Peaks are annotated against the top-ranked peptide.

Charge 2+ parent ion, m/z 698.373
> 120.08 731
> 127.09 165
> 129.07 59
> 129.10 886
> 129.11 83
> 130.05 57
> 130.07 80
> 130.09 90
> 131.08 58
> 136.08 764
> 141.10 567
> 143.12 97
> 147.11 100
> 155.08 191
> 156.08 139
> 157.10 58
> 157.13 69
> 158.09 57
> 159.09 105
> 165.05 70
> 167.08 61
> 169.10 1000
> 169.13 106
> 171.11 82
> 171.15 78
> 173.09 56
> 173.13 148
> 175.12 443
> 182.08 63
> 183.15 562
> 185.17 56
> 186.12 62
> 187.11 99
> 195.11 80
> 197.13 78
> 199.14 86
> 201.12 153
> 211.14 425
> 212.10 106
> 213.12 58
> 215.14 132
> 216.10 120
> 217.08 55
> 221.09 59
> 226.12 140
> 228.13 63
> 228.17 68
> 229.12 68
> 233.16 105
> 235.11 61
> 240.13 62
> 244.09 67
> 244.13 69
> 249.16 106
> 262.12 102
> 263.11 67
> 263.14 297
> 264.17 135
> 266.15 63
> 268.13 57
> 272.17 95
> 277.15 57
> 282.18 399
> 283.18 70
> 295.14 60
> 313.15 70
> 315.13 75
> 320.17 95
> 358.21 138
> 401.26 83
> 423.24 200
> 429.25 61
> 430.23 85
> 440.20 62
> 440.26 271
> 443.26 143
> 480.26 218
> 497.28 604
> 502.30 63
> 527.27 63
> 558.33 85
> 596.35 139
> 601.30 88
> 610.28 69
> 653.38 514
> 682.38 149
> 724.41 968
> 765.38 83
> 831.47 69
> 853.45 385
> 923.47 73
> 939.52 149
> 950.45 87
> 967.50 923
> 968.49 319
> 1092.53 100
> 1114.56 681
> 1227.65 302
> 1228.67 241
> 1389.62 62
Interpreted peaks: F immonium = 120.08, int. GP-CO = 127.09, int. AG = 129.07, int. GV-CO = 129.10, R immonium = 129.11, a2 = 141.10, int. GP = 155.08, int. GV = 157.10, y1-NH3 = 158.09, b2 = 169.10, y1 = 175.12, int. PL-CO = 183.15, int. PP = 195.11, int. PL = 211.14, int. NE-CO = 216.10, int. AGV = 228.13, int. NE = 244.09, int. FN = 262.12, b3-H2O = 264.17, int. PPA = 266.15, b3 = 282.18, int. NEA = 315.13, int. PLF = 358.21, a4 = 401.26, y4-NH3 = 423.24, b4 = 429.25, y4 = 440.26, y5-NH3 = 480.26, y5 = 497.28, y6 = 596.35, int. PLFNE = 601.30, y7 = 653.38, y8 = 724.41, y9 = 853.45, y10 = 967.50, y11 = 1114.56, y12 = 1227.65
Ranking:
* APLFNEAGVGPPAR (very strong, 99%)
Monoisotopic mass: 1394.7306 Da; Intensity explained: 64%; Cleavages seen: 10 of 13; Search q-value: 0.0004; Measured neutral mass: 1394.731 Da; Stretches of unproven order: A1-P2, P11-A13

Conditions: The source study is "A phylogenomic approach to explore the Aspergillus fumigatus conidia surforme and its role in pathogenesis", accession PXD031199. Experimental condition: material: conidial surface peptides (trypsin shaving); medium: potato dextrose agar. Digestion of the proteins employed trypsin. The spectra were recorded on Q Exactive HF.